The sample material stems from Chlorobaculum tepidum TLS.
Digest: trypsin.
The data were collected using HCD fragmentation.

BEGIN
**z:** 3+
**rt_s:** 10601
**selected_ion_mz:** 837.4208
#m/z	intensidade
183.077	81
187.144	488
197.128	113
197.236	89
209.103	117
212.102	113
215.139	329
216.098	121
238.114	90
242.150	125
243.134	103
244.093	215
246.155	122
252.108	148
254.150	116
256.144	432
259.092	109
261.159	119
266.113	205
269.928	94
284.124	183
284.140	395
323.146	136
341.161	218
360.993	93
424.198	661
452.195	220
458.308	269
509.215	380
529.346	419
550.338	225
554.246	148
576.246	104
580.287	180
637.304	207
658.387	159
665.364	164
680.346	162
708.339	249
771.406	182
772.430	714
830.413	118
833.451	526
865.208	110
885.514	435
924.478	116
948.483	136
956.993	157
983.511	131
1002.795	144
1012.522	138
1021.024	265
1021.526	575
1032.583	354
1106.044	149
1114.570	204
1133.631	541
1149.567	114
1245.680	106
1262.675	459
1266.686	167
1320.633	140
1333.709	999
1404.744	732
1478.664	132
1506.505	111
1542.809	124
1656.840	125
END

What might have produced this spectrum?
EGPWGASGINHAAETFLNEAGLIR - 0.99

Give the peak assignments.
y12 1333.709
y13 1404.744
y7 772.430
y20^2+ iso1 1021.526
y10 1133.631
y11 1262.675
y8 885.514
int. PW-CO 256.144
y5 529.346
int. PW 284.140
b5-H2O 509.215
y9 1032.583
y4 458.308
y20^2+ 1021.024
b4-H2O 452.195
int. GPW 341.161
int. NE 244.093
b3-H2O 266.113
b3 284.124
y14^2+ 771.406
y6 658.387
y18^2+ 956.993
int. NH 252.108
y18-NH3^2+ 948.483
int. NHA 323.146
b15 1478.664
y19-H2O^2+ 983.511
int. AGL 242.150
int. GAS 216.098
int. FL 261.159
int. HA 209.103